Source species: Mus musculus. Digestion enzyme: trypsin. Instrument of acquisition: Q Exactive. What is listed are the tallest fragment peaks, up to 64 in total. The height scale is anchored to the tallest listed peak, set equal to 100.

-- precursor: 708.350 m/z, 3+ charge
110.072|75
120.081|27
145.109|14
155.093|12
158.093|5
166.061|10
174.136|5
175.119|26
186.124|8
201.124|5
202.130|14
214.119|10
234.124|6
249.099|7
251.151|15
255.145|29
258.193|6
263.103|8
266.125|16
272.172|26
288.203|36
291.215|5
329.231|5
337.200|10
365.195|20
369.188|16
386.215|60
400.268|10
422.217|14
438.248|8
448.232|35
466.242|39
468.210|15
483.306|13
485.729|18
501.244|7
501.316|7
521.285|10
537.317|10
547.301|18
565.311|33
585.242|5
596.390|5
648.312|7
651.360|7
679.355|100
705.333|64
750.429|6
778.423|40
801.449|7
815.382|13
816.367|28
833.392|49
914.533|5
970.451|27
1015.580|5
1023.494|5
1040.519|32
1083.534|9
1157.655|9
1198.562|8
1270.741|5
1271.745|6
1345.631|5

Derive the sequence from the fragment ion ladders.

The precursor, m/z 708.350 with charge state 3+, has neutral mass 2122.028 Da.

y ladder, read from the C-terminal end, beginning with water plus a proton (19.018):
y1 175.119: +156.101 = R
y2 272.172: +97.053 = P
y3 386.215: +114.043 = N
y4 501.244: +115.029 = D
y5 648.312: +147.068 = F
y6 705.333: +57.021 = G
y7 833.392: +128.059 = Q
y8 970.451: +137.059 = H
y9 1083.534: +113.083 = L/I
y10 1198.562: +115.028 = D
y11 1345.631: +147.069 = F
End of the y ladder to MH+: 777.40 = unidentified residues

b series, read from the N-terminus, beginning at a proton (1.007):
b1 202.130: +201.123 = G with the terminal +144.10
b2 365.195: +163.065 = Y
b3 466.242: +101.047 = T
b4 565.311: +99.069 = V
b5 679.355: +114.044 = N
b6 778.423: +99.068 = V
b8 1040.519: +262.096 = a gap that could be D + F, or M + M

The matching sequence is [+144.1021]-GYTVNVFDIHQGFDNPR, which has a calculated mass of 2122.035 Da. The steps do not tell L from I, so the letters chosen there are not shown by the ladders.

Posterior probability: 0.99
Peak identities:
  110.072 immonium H
  120.081 immonium F
  145.109 intact tag
  158.093 y1-NH3
  174.136 a1
  175.119 y1
  186.124 internal VN-CO
  201.124 internal TV
  202.130 b1
  214.119 internal VN
  251.151 internal IH
  255.145 y2-NH3
  263.103 internal FD
  266.125 internal HQ
  272.172 y2
  337.200 a2
  365.195 b2
  369.188 y3-NH3
  386.215 y3
  438.248 a3
  448.232 b3-H2O
  466.242 b3
  485.729 y8++
  501.244 y4
  537.317 a4
  547.301 b4-H2O
  565.311 b4
  648.312 y5
  651.360 a5
  679.355 b5
  705.333 y6
  750.429 a6
  778.423 b6
  815.382 y7-H2O
  816.367 y7-NH3
  833.392 y7
  970.451 y8
  1023.494 b8-NH3
  1040.519 b8
  1083.534 y9
  1198.562 y10
  1345.631 y11